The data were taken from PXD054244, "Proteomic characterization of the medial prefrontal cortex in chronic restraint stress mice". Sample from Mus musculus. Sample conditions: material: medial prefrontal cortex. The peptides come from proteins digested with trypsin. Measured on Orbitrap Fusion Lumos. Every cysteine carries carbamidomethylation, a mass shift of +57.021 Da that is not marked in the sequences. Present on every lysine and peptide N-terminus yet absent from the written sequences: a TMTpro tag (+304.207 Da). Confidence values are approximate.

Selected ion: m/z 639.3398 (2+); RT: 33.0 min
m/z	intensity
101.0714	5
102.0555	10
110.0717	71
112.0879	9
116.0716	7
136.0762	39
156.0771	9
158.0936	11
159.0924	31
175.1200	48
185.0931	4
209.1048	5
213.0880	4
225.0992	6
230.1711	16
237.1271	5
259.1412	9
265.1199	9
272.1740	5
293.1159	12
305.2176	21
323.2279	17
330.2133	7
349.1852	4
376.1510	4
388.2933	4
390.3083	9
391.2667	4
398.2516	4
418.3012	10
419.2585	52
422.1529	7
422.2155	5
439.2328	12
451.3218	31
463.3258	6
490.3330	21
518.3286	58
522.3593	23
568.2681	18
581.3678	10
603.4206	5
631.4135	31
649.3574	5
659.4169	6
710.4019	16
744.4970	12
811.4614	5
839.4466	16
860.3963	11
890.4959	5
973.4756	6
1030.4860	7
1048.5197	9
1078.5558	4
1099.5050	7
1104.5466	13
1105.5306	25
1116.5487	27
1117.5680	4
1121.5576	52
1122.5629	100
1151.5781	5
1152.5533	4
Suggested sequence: LYEEYTR
Estimated probability: 0.95
Modified residues: only the fixed ones
Formula: C52[13C]7H89N11[15N]2O18
Calculated mass: 1276.6624 Da
Precursor error: +2.1 ppm
Intensity explained: 25%
Bonds covered: 5 of 6
Residues the ladder does not order: Y5-T6
Assignments:
mz,ion
102.0555,immonium E
112.0879,immonium R-NH3
136.0762,immonium Y
158.0936,y1-NH3
175.1200,y1
259.1412,y2-NH3
305.2176,intact tag
390.3083,a1
418.3012,b1
439.2328,y3
568.2681,y4
581.3678,b2
710.4019,b3
811.4614,a4
839.4466,b4
860.3963,y6